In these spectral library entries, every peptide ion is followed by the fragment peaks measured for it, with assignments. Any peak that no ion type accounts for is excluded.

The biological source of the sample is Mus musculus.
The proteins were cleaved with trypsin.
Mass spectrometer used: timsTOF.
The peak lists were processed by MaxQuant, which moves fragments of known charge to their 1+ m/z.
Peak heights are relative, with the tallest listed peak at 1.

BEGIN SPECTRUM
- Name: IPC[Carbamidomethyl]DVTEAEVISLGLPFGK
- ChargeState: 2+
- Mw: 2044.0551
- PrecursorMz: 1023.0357
peak	mass/charge	Relative	annotation
1	1931.983	0.16	y18
2	1834.944	0.07	y17
3	1559.861	0.05	y15
4	1460.802	0.26	y14
5	1359.759	0.07	y13
6	1296.634	0.04	b12-H2O
7	1230.717	0.13	y12
8	1159.682	0.05	y11
9	1114.506	0.17	b10
10	1030.638	0.08	y10
11	1015.445	0.08	b9
12	931.563	0.12	y9
13	818.481	0.22	y8
14	815.364	0.05	b7
15	731.453	0.07	y7
16	702.279	0.07	int. PC[Carbamidomethyl]DVTE
17	618.362	0.18	y6
18	585.271	0.10	b5
19	561.339	0.05	y5
20	557.278	0.09	a5
21	486.201	0.10	b4
22	472.187	0.27	int. PC[Carbamidomethyl]DV
23	448.256	1.00	y4
24	430.243	0.07	y4-H2O
25	373.119	0.27	int. PC[Carbamidomethyl]D
26	371.176	0.05	b3
27	351.203	0.07	y3
28	276.065	0.04	int. C[Carbamidomethyl]D
29	258.090	0.09	int. PC[Carbamidomethyl]
30	245.129	0.06	int. PF
31	217.134	0.06	int. PF-CO
32	211.144	0.10	b2
33	204.135	0.15	y2
34	201.124	0.08	int. VT
35	186.124	0.05	y2-H2O
36	183.150	0.11	a2
37	171.113	0.05	int. LG
38	147.113	0.06	y1
39	143.118	0.08	int. LG-CO
END SPECTRUM
Estimated confidence: very strong, 99%

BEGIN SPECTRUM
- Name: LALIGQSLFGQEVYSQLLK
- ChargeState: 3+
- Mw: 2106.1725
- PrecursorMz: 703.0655
peak	mass/charge	Relative	annotation
1	1311.696	0.18	y11
2	1164.625	0.30	y10
3	1147.608	0.11	y10-NH3
4	1089.590	0.11	y9-H2O
5	979.549	0.43	y8
6	850.508	0.51	y7
7	751.436	1.00	y6
8	683.413	0.13	b7
9	665.395	0.09	b7-H2O
10	588.372	0.47	y5
11	501.340	0.10	y4
12	492.247	0.14	int. YSQL
13	379.162	0.09	int. YSQ
14	373.282	0.14	y3
15	355.235	0.07	int. QLL
16	333.156	0.15	int. FGQ
17	329.181	0.19	int. QSL
18	315.131	0.10	int. GQE
19	299.171	0.10	int. IGQ
20	298.212	0.53	b3
21	260.198	0.17	y2
22	242.186	0.14	y2-H2O
23	242.150	0.12	int. QL
24	229.117	0.08	int. EV
25	227.175	0.12	int. LI
26	216.098	0.13	int. QS
27	205.098	0.08	int. FG
28	201.124	0.23	int. SL
29	199.181	0.20	int. LI-CO
30	186.088	0.29	int. GQ
31	185.129	0.54	b2
32	183.113	0.11	int. SL-H2O
33	173.129	0.17	int. SL-CO
34	171.113	0.08	int. IG
35	157.134	0.25	a2
36	147.113	0.24	y1
END SPECTRUM
Estimated confidence: very strong, 99%

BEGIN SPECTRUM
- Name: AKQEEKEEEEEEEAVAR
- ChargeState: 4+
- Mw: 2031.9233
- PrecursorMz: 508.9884
peak	mass/charge	Relative	annotation
1	1101.505	0.12	b9
2	972.468	0.04	b8
3	825.412	0.05	b7-H2O
4	744.826	0.05	b12++
5	680.293	0.12	b11++
6	674.346	0.11	y6
7	656.338	0.06	y6-H2O
8	615.774	0.08	b10++
9	607.273	0.03	b10-NH3++
10	586.286	0.07	b5
11	545.306	0.51	y5
12	542.253	0.04	b9-H2O++
13	527.296	0.10	y5-H2O
14	416.261	1.00	y4
15	388.135	0.06	int. EEE
16	370.124	0.08	int. EEE-H2O
17	345.224	0.80	y3
18	328.198	0.12	b3
19	259.092	0.25	int. EE
20	258.108	0.03	int. QE
21	246.156	0.77	y2
22	242.149	0.10	int. AVA
23	241.082	0.35	int. EE-H2O
24	231.097	0.05	int. EE-CO
25	229.131	0.14	y2-NH3
26	201.088	0.03	int. EA
27	200.139	0.22	b2
28	183.113	0.06	b2-NH3
29	175.119	0.48	y1
30	173.116	0.04	y3++
31	171.113	0.09	int. AV
32	158.092	0.09	y1-NH3
33	143.118	0.13	int. AV-CO
END SPECTRUM
Estimated confidence: very strong, 99%